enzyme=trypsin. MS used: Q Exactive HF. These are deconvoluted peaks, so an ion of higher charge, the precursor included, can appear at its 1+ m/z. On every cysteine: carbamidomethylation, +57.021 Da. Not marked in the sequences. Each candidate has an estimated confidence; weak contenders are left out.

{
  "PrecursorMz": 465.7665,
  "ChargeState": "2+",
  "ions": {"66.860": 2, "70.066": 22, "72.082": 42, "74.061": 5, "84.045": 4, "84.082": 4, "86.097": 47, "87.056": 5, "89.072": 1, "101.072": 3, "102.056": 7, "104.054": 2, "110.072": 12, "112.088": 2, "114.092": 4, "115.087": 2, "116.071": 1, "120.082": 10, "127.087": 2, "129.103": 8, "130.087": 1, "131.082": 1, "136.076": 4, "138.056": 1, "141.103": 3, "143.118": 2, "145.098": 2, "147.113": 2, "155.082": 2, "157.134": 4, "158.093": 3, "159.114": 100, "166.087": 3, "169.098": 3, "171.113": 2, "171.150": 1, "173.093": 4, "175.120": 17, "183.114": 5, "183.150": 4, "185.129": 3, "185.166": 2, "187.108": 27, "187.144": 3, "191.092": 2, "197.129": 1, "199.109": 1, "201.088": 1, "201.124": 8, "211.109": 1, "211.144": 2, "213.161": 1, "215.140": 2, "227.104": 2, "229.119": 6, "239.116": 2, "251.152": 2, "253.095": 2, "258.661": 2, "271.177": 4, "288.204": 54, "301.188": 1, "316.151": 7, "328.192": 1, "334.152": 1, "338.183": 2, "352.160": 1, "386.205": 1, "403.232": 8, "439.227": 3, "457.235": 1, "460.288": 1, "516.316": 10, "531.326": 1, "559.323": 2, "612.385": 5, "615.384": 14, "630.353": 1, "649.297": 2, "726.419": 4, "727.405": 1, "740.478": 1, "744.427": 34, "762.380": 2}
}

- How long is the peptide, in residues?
  Length: 8 residues.

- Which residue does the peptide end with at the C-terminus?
  The residue is arginine (R).

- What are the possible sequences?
  SVEVLDLR
Probability: 0.99
Runners-up: none

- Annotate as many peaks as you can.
  72.082 immonium V
84.045 immonium E-H2O
86.097 immonium L/I
102.056 immonium E
112.088 immonium R-NH3
158.093 y1-NH3
159.114 a2
169.098 b2-H2O
175.120 y1
185.166 int VL-CO
187.108 b2
201.124 int VE-CO
211.109 int VE-H2O
213.161 int VL
229.119 int VE
258.661 y4++
271.177 y2-NH3
288.204 y2
316.151 b3
386.205 y3-NH3
403.232 y3
457.235 int EVLD
516.316 y4
615.384 y5
726.419 y6-H2O
727.405 y6-NH3
744.427 y6

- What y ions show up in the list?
  y1, y2, y3, y4, y5 and y6.

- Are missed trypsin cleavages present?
  The peptide contains none.